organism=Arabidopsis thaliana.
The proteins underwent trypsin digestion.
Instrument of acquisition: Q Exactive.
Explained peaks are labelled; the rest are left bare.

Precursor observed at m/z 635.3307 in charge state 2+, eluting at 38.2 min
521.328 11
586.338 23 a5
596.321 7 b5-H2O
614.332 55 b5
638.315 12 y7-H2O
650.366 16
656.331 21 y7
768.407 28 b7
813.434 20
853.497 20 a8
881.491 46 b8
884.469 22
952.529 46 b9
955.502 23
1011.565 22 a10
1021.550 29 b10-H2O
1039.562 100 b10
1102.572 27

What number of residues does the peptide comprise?
Residue count: 12.

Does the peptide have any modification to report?
None to report.

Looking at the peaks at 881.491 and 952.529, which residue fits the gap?
The gap is 71.038, which matches alanine (A), residue mass 71.037.

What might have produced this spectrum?
KGEWLPGLASPD (99%)

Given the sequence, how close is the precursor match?
Computed m/z 635.3273, giving +5.3 ppm error.